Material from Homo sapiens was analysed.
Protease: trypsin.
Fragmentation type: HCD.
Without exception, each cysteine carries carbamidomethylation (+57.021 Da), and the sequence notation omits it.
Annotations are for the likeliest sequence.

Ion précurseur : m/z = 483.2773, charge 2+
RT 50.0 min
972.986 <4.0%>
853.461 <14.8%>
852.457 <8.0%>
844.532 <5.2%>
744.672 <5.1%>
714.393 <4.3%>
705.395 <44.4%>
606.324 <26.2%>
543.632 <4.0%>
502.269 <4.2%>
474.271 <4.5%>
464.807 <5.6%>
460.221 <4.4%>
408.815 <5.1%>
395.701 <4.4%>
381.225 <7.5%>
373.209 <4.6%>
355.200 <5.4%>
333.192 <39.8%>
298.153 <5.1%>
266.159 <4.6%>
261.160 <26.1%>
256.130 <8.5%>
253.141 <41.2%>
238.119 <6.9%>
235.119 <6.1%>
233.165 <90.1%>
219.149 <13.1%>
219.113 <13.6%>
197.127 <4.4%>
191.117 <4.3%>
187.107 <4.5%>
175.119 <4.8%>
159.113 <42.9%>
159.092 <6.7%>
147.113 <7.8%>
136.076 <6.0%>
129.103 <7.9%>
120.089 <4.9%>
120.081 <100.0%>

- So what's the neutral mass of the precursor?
  Neutral mass = 2 × (m/z − 1.00728) = 964.540 Da.

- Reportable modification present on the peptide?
  Nope.

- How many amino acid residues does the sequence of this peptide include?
  The peptide is 8 residues long.

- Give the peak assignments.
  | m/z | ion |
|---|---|
| 120.081 | immonium F |
| 129.103 | y1-18 |
| 147.113 | y1 |
| 159.092 | immonium W |
| 159.113 | int. VS-28 |
| 187.107 | int. VS |
| 233.165 | a2 |
| 261.160 | b2 |
| 333.192 | y2 |
| 373.209 | int. VSSV |
| 460.221 | int. SSVW |
| 474.271 | p-18^2+ |
| 502.269 | y4-17 |
| 606.324 | y5 |
| 705.395 | y6 |
| 852.457 | y7 |

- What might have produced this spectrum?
  1. LFVSSVWK, high, 99%

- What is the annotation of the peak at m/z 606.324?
  mz=606.324; ion=y5; description=the last 5 residues (SSVWK), charge 1+

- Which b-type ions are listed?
  b2.

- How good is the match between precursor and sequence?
  Referenced to the computed m/z of 483.2764, the error is +1.9 ppm.

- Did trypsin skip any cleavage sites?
  None.